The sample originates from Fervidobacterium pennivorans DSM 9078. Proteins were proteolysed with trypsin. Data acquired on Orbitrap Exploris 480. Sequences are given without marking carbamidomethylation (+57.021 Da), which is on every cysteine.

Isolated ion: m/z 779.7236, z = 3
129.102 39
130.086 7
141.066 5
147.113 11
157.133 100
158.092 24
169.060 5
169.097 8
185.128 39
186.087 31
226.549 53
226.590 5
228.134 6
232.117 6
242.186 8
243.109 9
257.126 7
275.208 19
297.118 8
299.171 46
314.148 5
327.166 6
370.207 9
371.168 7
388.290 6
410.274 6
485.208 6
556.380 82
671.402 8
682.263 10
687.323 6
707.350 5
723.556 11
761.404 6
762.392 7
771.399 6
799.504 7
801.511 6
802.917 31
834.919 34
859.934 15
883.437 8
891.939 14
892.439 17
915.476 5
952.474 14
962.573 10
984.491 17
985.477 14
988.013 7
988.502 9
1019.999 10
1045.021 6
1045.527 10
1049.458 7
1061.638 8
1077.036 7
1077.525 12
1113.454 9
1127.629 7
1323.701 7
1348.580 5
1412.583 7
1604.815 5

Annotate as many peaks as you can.
147.113 (y1 +K) | 275.208 (y2 +K) | 388.290 (y3 +L) | 556.380 (y5 +PA) | 671.402 (y6 +D) | 799.504 (y7 +K) | 962.573 (y8 +Y) | 1061.638 (y9 +V) | 1323.701 (y11 +M[Oxidation]D) | 834.919 (y14++ +PTM[Oxidation]) | 891.939 (y15++ +N) | 984.491 (y17++ +GQ) | 1019.999 (y18++ +A) | 185.128 (b2 +AI) | 299.171 (b3 +N) | 370.207 (b4 +A) | 129.102 (y1-H2O) | 130.086 (y1-NH3) | 802.917 (y14-CH4SO++) | 883.437 (y15-NH3++) | 157.133 (a2) | 158.092 (internal-NA-CO) | 169.097 (internal-PA) | 186.087 (internal-NA) | 228.134 (internal-IN) | 242.186 (internal-LK) | 243.109 (internal-QN) | 257.126 (internal-AGQ) | 371.168 (internal-NAGQ) | 410.274 (internal-PALK) | 892.439 (y15++ isotope)

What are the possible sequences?
AINAGQNPTM[Oxidation]M[Oxidation]DVYKDPALKK
ID confidence: 99%